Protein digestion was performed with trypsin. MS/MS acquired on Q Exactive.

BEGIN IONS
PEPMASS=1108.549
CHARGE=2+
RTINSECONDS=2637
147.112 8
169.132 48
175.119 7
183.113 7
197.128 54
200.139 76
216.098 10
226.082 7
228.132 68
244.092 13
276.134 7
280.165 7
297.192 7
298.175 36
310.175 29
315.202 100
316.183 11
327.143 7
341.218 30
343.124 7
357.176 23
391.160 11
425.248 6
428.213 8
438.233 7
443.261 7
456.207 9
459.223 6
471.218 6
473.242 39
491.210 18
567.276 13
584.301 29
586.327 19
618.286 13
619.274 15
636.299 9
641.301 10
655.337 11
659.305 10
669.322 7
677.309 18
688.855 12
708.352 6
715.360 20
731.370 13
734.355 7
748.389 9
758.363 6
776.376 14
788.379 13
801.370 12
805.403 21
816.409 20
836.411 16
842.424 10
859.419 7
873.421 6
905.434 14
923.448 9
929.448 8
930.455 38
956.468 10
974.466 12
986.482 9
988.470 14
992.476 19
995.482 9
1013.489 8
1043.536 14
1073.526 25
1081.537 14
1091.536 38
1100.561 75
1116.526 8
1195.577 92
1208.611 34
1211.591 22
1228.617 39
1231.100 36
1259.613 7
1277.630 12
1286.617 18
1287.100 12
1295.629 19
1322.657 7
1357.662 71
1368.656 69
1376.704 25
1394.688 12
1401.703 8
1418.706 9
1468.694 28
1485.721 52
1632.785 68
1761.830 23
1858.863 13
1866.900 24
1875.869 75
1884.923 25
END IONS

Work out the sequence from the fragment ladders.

Precursor at m/z 1108.549 and 2+, hence neutral mass 2215.083 Da.

y fragments, read from the C-terminus, starting with one water and one proton (19.018):
y1 147.112: +128.094 = K
y2 310.175: +163.063 = Y
y3 473.242: +163.067 = Y
y4 586.327: +113.085 = L/I
y5 715.360: +129.033 = E
y6 816.409: +101.049 = T
y7 930.455: +114.046 = N
y8 1043.536: +113.081 = L/I
y9 1100.561: +57.025 = G
y10 1228.617: +128.056 = Q
y11 1357.662: +129.045 = E
y12 1485.721: +128.059 = Q
y13 1632.785: +147.064 = F
y14 1761.830: +129.045 = E
y15 1875.869: +114.039 = N
MH+ - last y ion: 340.22 = an unresolved gap

The b series goes from the N-terminus, and its starting value is a proton (1.007):
b2 228.132: +227.125 = possibly A + R, or L/I + N, or Q + V (order not shown)
b3 341.218: +113.086 = L/I
b5 584.301: +243.083 = possibly D + Q, or E + N, or G + W (order not shown)
b6 731.370: +147.069 = F
b7 859.419: +128.049 = Q
b8 988.470: +129.051 = E
b9 1116.526: +128.056 = Q

From these steps alone: {227.125}LNEFQEQGLNTELYYK. Each L may be isoleucine.

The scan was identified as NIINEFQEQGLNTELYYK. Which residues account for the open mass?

The gap of 227.125 is NI, calculated 227.127.
Its calculated mass is 2215.080 Da, and the precursor gives 2215.083.

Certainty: high
Assignments: 147.112 is y1; 310.175 is y2; 473.242 is y3; 586.327 is y4; 715.360 is y5; 816.409 is y6; 930.455 is y7; 1043.536 is y8; 1100.561 is y9; 1228.617 is y10; 1357.662 is y11; 1485.721 is y12; 1632.785 is y13; 1761.830 is y14; 1875.869 is y15; 228.132 is b2; 341.218 is b3; 584.301 is b5; 731.370 is b6; 859.419 is b7; 988.470 is b8; 1116.526 is b9; 456.207 is y3-NH3; 1211.591 is y10-NH3; 1468.694 is y12-NH3; 734.355 is y12-H2O^2+; 1858.863 is y15-NH3; 438.233 is b4-NH3; 567.276 is b5-NH3; 200.139 is a2; 216.098 is internal NT; 226.082 is internal NE-H2O; 244.092 is internal NE; 276.134 is internal FQ; 357.176 is internal INE; 391.160 is internal NEF; 428.213 is internal EQGL